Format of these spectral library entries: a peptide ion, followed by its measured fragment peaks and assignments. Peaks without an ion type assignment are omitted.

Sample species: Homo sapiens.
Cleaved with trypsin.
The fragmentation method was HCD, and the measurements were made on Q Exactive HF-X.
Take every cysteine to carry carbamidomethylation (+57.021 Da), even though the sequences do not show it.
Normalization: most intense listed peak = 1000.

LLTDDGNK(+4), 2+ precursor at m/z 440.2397
"227.175","199" b2
"265.180","54" y2
"322.203","337" y3
"437.231","456" y4
"552.257","147" y5
"635.290","102" y6-18
"653.306","1000" y6
"748.370","128" y7-18
"766.392","198" y7
Estimated probability: 0.99

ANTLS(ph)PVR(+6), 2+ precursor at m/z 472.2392
"269.125","262" b3-18
"287.136","153" b3
"330.710","77" y6-98^2
"370.697","68" y6-18^2
"377.261","906" y3
"427.715","185" y7-18^2
"428.211","141" y7-17^2
"446.283","994" y4-98
"526.249","205" y4-18
"544.261","437" y4
"559.367","998" y5-98
"657.348","135" y5
"660.415","1000" y6-98
"758.392","201" y6
"774.456","64" y7-98
Estimated probability: 0.99

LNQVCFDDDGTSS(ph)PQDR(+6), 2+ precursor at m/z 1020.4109
"200.140","145" a2
"211.108","97" b2-17
"228.135","424" b2
"243.110","210" internal-NQ
"296.166","96" y2
"339.167","132" b3-17
"342.177","125" internal-NQV
"356.193","1000" b3
"427.264","93" a4
"438.237","79" b4-17
"455.262","256" b4
"521.278","943" y4
"590.297","112" y5-98
"677.331","134" y6-98
"688.279","78" y5
"775.311","116" y6
"835.400","235" y8-98
"915.376","77" y8-18
"933.382","340" y8
"950.430","109" y9-98
"1048.411","176" y9
"1065.457","126" y10-98
"1163.442","218" y10
"1180.477","173" y11-98
"1278.459","222" y11
"1327.546","247" y12-98
"1425.526","233" y12
"1487.584","496" y13-98
"1585.555","277" y13
"1684.633","149" y14
Estimated probability: 0.99

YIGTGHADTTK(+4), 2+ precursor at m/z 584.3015
"249.160","1000" a2
"252.185","27" y2
"277.155","151" b2
"334.178","38" b3
"353.158","37" internal-GTGH
"353.234","74" y3
"367.192","38" y7^2
"381.153","29" internal-GHAD
"417.715","31" y8^2
"437.224","45" y9-18^2
"446.225","187" y9^2
"468.259","76" y4
"493.764","38" y10-18^2
"502.770","138" y10^2
"539.302","121" y5
"575.296","25" precursor-18^2
"575.791","25" precursor-17^2
"676.361","82" y6
"733.381","164" y7
"815.382","27" b8
"834.433","84" y8
"873.439","186" y9-18
"891.449","975" y9
"1004.531","64" y10
Estimated probability: 0.99

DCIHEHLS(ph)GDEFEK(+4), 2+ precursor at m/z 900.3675
"262.170","54" y2-18
"267.109","33" internal-HE
"276.065","88" b2
"280.180","51" y2
"427.249","65" y3
"526.209","114" b4
"538.279","28" y4-18
"556.291","70" y4
"638.253","60" b11-98^2
"655.253","133" b5
"657.310","108" y11-98^2
"687.245","36" b11^2
"711.789","45" b12-98^2
"713.851","45" y12-98^2
"728.340","56" y6
"776.312","76" b13-98^2
"793.865","85" y13-98^2
"797.364","59" y7-98
"851.376","1000" precursor-98^2
"905.390","52" b7
"910.451","74" y8-98
"974.420","57" b8-98
"1047.507","112" y9-98
"1145.486","23" y9
"1146.464","89" b10-98
"1176.548","86" y10-98
"1257.506","23" y10-17
"1275.511","56" b11-98
"1313.594","73" y11-98
"1422.573","48" b12-98
"1551.619","51" b13-98
Estimated probability: 0.99